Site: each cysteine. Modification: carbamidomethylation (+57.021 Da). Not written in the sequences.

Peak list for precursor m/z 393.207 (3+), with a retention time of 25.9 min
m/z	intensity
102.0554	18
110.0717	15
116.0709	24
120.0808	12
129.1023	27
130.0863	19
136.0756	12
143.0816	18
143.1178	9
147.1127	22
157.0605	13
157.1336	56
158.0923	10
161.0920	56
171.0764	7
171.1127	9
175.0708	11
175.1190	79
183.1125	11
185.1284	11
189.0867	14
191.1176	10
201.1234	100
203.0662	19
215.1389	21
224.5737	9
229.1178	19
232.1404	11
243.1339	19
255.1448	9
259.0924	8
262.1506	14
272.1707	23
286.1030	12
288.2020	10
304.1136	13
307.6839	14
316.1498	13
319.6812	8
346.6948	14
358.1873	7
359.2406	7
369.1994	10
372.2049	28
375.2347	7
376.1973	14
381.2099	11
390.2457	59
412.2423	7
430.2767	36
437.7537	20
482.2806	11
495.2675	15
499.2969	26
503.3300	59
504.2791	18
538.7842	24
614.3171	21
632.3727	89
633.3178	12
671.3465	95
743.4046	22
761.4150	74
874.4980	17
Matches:
#1 TVTDVAQQTSK (confidence 90%)
Modifications: none
Formula: C48H84N14O20
Calculated mass: 1176.5986 Da
Matched intensity: 24%
Bonds covered: 4 of 10
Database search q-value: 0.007
Neutral mass: 1176.599 Da
Order not shown by the fragments: T3-D4, V5-S10
Peak assignments: 201.1234: b2, 761.4150: y7, 372.2049: y7-H2O++, 129.1023: y1-H2O, 538.7842: y10++, 147.1127: y1, 743.4046: y7-H2O, 130.0863: y1-NH3, 316.1498: int. VTD, 183.1125: b2-H2O, 381.2099: y7++

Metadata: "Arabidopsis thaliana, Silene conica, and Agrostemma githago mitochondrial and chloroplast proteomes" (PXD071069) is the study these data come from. The sample: organism: Arabidopsis thaliana; strain: Col-0; material: purified chloroplasts from rosette leaves; time: about 9 weeks after sowing; medium: potting mix, short day (10 h light); extract: PreOmics iST lysis, S-trap tryptic digest. Proteins were cut into peptides with trypsin. Instrument and fragmentation method: Q Exactive HF, HCD.